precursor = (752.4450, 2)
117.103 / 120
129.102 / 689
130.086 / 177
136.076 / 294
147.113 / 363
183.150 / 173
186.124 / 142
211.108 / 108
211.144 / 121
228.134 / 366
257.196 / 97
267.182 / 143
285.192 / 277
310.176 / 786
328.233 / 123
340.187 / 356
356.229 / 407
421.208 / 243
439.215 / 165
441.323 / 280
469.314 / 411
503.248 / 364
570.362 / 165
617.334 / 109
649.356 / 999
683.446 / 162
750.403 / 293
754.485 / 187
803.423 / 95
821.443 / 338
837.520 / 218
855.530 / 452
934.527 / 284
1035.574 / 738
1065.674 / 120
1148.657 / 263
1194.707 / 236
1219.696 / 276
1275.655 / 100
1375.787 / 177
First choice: KGVAITLATPLEYK (very high)
PTMs: none | Formula: C70H118N16O20 | Theoretical neutral mass: 1502.8708 Da | Mass error: +3.1 ppm | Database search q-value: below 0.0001 | Species: Helicobacter cinaedi | Neutral mass: 1502.875 Da
Assignments:
| m/z | ion |
|---|---|
| 147.113 | y1 |
| 310.176 | y2 |
| 439.215 | y3 |
| 649.356 | y5 |
| 750.403 | y6 |
| 821.443 | y7 |
| 934.527 | y8 |
| 1035.574 | y9 |
| 1148.657 | y10 |
| 1219.696 | y11 |
| 1375.787 | y13 |
| 186.124 | b2 |
| 285.192 | b3 |
| 356.229 | b4 |
| 469.314 | b5 |
| 570.362 | b6 |
| 683.446 | b7 |
| 754.485 | b8 |
| 855.530 | b9 |
| 1065.674 | b11 |
| 1194.707 | b12 |
| 129.102 | y1-H2O |
| 130.086 | y1-NH3 |
| 421.208 | y3-H2O |
| 803.423 | y7-H2O |
| 267.182 | b3-H2O |
| 837.520 | b9-H2O |
| 257.196 | a3 |
| 328.233 | a4 |
| 183.150 | internal PL-CO |
| 211.144 | internal PL |
| 228.134 | internal GVA |
| 340.187 | internal PLE |
| 503.248 | internal PLEY |
| 136.076 | immonium Y |

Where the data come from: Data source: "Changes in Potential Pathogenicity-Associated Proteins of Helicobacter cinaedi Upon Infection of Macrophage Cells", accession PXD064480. The specimen is from Helicobacter cinaedi CCUG 18818 = ATCC BAA-847. Recorded for this sample: strain: ATCC BAA-847. Enzyme: trypsin. Spectra were acquired on Q Exactive HF.